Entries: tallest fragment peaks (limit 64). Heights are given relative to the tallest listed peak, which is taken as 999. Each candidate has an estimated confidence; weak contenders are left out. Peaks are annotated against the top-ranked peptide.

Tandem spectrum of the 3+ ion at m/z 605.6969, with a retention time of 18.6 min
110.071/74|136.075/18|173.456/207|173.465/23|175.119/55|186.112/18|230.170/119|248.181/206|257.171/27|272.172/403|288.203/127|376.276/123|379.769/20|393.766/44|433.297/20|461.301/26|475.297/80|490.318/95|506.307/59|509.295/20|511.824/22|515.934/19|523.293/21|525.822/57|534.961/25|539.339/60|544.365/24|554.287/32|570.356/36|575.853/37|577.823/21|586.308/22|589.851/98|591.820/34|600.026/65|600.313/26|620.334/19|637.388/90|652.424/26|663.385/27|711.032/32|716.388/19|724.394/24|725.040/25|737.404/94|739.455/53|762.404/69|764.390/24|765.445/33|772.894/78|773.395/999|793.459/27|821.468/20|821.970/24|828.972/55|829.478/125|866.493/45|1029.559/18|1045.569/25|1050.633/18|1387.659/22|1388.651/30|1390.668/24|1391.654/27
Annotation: y1 +K[+229.1629] = 376.276, y2 +G = 433.297, y3 +G = 490.318, y4 +F = 637.388, y5 +Q = 765.445, y6 +T = 866.493, y7 +Y = 1029.559, b3 2+ +[+229.1629]-K[+229.1629]QA = 393.766, b4 2+ +Y = 475.297, b5 +T = 1050.633, b5 2+ = 525.822, b6 2+ +Q = 589.851, b7 2+ +F = 663.385, Imm-Y = 136.075, tag ion = 230.170
First choice: [+229.1629]-K[+229.1629]QAYTQFGGK[+229.1629]
How sure: 99%
Chemical formula: C75[13C]12H138N17[15N]3O21; Monoisotopic mass: 1814.0659 Da; Share of listed intensity explained: 20%; Cleavages seen: 7 of 9; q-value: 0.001; From protein: Proteasome subunit alpha type-4 (PSMA4, P25789); Residues: 118-127; Protein's organism: Homo sapiens; Observed mass: 1814.069 Da

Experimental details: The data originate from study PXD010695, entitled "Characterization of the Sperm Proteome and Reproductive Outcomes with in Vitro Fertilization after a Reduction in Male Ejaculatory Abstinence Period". The sample derives from Homo sapiens. Sample conditions: material: sperm from semen; clinical group: normal. Peptides were generated by digestion with trypsin. Fragmentation was carried out by HCD, with Orbitrap Fusion as the instrument.